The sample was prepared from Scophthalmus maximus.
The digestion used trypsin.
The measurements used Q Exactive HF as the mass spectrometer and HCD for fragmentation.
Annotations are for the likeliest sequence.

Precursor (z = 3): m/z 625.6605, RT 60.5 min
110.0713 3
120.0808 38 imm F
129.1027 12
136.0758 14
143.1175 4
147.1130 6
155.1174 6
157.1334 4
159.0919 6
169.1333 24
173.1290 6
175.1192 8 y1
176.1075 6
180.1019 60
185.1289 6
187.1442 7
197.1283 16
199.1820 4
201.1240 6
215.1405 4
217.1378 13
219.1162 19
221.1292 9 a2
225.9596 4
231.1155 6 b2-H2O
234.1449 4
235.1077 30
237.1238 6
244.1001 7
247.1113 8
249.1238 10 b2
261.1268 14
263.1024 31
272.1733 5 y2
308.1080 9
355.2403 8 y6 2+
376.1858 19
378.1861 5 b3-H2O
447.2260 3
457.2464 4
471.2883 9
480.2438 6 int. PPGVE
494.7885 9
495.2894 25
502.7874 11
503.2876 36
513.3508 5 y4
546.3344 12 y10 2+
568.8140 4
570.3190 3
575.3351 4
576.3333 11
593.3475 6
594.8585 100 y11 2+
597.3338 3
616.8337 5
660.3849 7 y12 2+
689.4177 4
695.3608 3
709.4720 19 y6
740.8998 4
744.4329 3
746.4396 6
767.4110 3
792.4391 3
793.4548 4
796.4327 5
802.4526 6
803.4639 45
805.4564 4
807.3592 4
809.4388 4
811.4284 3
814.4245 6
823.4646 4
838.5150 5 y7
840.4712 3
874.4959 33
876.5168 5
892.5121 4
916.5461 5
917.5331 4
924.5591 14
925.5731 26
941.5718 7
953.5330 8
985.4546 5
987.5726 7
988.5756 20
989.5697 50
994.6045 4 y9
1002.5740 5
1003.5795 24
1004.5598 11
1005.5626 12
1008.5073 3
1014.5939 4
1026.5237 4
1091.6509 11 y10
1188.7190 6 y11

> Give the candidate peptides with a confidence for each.
FTFC(cam)MPPGVEPVLKPR (firm)